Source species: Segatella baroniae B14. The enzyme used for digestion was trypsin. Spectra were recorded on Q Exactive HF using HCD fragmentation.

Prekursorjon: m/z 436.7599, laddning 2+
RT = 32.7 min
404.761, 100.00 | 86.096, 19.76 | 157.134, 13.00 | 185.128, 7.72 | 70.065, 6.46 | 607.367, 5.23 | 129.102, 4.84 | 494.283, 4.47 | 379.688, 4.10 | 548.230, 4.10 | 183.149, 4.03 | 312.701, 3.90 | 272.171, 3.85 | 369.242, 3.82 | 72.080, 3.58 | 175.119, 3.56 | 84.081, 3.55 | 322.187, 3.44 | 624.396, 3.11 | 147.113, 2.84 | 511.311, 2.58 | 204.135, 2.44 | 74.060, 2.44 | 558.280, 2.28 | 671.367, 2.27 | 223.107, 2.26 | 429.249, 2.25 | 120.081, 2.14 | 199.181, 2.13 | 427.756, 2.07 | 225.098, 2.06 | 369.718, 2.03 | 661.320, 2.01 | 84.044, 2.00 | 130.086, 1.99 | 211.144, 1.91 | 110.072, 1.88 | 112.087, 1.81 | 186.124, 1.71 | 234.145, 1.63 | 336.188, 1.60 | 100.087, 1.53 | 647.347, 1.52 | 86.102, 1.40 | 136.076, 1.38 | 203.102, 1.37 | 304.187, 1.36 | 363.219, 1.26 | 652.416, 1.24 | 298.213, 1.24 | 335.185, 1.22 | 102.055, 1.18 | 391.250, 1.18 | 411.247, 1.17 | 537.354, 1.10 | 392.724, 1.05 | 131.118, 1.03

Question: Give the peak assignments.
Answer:
175.119  y1 +R
272.171  y2 +P
185.128  b2 +AL
298.213  b3 +L
411.247  y3-NH3
511.311  y4-CH4SO
558.280  y4-NH3
624.396  y5-CH4SO
671.367  y5-NH3
336.188  y5-NH3²⁺
392.724  y6-NH3²⁺
537.354  b5-CH4SO
157.134  a2
404.761  precursor-CH4SO²⁺
427.756  precursor-H2O²⁺
70.065  imm(P)
86.096  imm(L/I)
112.087  imm(R-NH3)

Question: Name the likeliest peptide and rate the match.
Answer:
- ALLM[+15.9949]RPR, 0.95

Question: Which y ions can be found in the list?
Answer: y1 and y2.

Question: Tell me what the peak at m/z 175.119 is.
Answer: m/z 175.119 is identified as y1, representing the last residue (R), charge 1+.